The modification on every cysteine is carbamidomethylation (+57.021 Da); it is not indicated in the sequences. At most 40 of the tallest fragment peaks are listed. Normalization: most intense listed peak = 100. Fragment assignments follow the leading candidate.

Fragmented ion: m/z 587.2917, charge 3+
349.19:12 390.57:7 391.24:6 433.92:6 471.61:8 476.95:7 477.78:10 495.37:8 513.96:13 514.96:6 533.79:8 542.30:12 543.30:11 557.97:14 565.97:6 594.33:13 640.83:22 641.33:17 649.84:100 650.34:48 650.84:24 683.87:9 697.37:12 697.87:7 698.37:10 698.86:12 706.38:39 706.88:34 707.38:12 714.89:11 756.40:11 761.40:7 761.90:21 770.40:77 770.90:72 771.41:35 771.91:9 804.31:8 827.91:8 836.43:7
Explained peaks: 349.19 -> y3 +QMA | 495.37 -> b4 | 477.78 -> b8^2 | 542.30 -> b9^2 +E | 649.84 -> b11^2 +SQ | 706.38 -> b12^2 +I | 770.40 -> b13^2 +Q | 640.83 -> b11-H2O^2 | 761.40 -> b13-H2O^2 | 697.37 -> y12^2 or b12-H2O^2
Top candidate: RLPKNETDESQIQMA (prob. 99%)
Elemental formula: C72H122N22O27S | Calculated mass: 1758.8570 Da | Precursor mass error: -2.1 ppm | Share of listed intensity explained: 39% | Cleavages seen: 6 of 14 | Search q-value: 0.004 | Protein match: Complexin-3 (CPLX3, Q8WVH0) | Location: 81-95 | Protein's organism: Homo sapiens | Measured neutral mass: 1758.853 Da

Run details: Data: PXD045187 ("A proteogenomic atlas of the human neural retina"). Origin (species): Homo sapiens. Peptides were generated by digestion with chymotrypsin. The experiment used timsTOF Pro 2 as its mass spectrometer. Fragment m/z values are accurate only to about 0.5.